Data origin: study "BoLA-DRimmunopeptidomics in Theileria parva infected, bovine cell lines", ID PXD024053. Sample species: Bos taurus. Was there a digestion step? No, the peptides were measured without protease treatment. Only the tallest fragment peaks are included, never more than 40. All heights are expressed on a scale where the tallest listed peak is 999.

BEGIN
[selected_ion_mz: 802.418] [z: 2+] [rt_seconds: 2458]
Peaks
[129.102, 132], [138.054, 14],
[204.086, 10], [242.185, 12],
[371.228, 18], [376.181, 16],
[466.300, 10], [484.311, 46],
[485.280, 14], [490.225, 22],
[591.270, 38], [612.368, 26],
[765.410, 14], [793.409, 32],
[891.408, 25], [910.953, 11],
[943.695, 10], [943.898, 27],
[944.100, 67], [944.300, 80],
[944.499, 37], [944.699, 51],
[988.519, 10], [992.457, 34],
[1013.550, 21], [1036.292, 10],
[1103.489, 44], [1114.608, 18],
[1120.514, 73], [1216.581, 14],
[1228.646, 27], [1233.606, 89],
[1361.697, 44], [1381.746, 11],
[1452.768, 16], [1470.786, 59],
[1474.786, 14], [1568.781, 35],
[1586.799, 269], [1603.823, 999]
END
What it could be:
  [Acetyl]-SLKIQTSNVTNKND (confidence 99%)
Mods: acetylation on the N-terminus
Bonds covered: 10 of 13
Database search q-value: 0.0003
Protein's organism: Bos taurus
Neutral mass: 1602.821 Da
Order not fixed by the main ion series: S7-V9, K12-N13
Fragment assignments:
ion	m/z
b3	371.228
y3	376.181
b4-H2O	466.300
b4	484.311
y4	490.225
y5	591.270
b5	612.368
parent-H2O 2+	793.409
y8	891.408
y9	992.457
b9	1013.550
y10-NH3	1103.489
b10	1114.608
y10	1120.514
y11-NH3	1216.581
b11	1228.646
y11	1233.606
y12	1361.697
b13-H2O	1452.768
b13	1470.786
y13	1474.786
parent	1603.823